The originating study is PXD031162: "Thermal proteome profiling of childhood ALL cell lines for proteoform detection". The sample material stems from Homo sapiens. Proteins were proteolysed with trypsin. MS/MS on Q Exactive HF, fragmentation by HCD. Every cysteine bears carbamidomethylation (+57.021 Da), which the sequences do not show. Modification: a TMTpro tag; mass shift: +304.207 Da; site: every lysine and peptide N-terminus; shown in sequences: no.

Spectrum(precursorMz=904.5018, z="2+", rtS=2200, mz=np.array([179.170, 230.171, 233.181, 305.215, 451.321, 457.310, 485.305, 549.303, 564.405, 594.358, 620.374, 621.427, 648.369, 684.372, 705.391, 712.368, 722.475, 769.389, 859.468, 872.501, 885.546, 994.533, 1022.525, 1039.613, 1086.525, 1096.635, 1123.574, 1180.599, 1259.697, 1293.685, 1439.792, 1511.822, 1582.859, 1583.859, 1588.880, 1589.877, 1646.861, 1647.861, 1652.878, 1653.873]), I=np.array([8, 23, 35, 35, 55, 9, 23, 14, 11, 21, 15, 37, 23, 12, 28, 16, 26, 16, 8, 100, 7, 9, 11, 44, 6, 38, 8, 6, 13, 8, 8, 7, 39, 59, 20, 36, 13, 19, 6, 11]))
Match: PM[+15.9949]YGPGYTGLK
Match confidence: 0.99
PTMs: oxidation on M2
Elemental formula: C71[13C]14H132N14[15N]4O22S
Monoisotopic mass: 1806.9835 Da
Intensity explained: 62%
Bond coverage: 8 of 10
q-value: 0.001
Neutral mass: 1806.989 Da
Residues the ladder does not order: P1-M2, P5-G6
Explained peaks: y1 = 451.321 | y2 = 564.405 | y3 = 621.427 | y4 = 722.475 | y5 = 885.546 | y7 = 1039.613 | y8 = 1096.635 | y9 = 1259.697 | b2 = 549.303 | b3 = 712.368 | b4 = 769.389 | b7 = 1086.525 | b2-CH4SO = 485.305 | b3-CH4SO = 648.369 | b4-CH4SO = 705.391 | b6-CH4SO = 859.468 | b7-CH4SO = 1022.525 | b8-CH4SO = 1123.574 | b9-CH4SO = 1180.599 | b10-CH4SO = 1293.685 | a3 = 684.372 | precursor-CH4SO++ = 872.501 | whole tag = 305.215